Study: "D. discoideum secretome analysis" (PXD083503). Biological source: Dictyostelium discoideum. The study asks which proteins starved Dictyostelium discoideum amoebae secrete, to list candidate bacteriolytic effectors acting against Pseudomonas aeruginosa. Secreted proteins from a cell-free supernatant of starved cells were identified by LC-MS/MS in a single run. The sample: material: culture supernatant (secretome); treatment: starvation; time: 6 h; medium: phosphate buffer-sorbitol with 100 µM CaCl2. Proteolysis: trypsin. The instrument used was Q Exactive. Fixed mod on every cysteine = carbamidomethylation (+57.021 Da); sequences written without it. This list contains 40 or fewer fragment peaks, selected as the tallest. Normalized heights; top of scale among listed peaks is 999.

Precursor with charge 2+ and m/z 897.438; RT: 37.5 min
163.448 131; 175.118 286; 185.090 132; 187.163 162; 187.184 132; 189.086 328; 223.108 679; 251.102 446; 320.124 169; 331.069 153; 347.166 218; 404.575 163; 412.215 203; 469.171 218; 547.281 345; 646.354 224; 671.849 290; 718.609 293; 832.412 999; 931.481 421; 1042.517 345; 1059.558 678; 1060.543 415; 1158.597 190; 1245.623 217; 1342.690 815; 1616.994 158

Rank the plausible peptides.
SYSNPSVQVGEVSIGDR (0.99)

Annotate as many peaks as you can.
175.118 = y1; 185.090 = internal PS; 223.108 = a2; 251.102 = b2; 320.124 = b3-18; 347.166 = y3; 412.215 = internal PSVQ; 547.281 = y5; 646.354 = y6; 671.849 = y13^2; 832.412 = y8; 931.481 = y9; 1042.517 = y10-17; 1158.597 = y11; 1342.690 = y13